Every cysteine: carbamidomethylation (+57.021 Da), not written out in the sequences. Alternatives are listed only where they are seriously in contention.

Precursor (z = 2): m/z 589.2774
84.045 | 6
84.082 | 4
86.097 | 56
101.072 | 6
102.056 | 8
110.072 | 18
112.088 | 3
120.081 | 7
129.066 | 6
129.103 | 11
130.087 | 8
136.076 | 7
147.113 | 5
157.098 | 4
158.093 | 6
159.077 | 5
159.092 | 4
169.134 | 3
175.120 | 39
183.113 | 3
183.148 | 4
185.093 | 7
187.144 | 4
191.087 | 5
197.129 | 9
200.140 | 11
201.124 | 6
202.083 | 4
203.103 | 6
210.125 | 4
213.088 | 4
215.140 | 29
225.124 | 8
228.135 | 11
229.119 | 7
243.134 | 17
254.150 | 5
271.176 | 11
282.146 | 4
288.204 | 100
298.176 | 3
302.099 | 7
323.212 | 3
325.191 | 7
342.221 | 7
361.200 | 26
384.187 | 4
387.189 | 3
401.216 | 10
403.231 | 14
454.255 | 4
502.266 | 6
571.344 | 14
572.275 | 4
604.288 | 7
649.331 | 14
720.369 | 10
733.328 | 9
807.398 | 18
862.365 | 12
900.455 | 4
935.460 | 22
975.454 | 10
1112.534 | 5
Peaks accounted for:
imm E-H2O: 84.05
imm L/I: 86.10
imm E: 102.06
imm R-NH3: 112.09
y1-NH3: 158.09
imm W: 159.09
y1: 175.12
b2-H2O: 185.09
b2: 203.10
b3-H2O: 298.18
y2: 361.20
y5: 604.29
y6: 733.33
y7: 862.37
y8: 975.45
Call: TTLEEAGDWR, 99%
Modified residues: none; Formula: C50H76N14O19; Error: -0.7 ppm; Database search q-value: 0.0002; Organism: Streptomyces rimosus; Observed mass: 1176.540 Da

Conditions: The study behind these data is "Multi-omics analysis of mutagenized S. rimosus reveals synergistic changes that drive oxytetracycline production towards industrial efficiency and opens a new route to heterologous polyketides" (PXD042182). Biological source: Streptomyces rimosus subsp. rimosus. Experimental condition: material: cells. The peptides come from proteins digested with trypsin. Data acquired on Q Exactive HF. Fragment m/z values are singly charged equivalents where a charge could be assigned, and as recorded otherwise.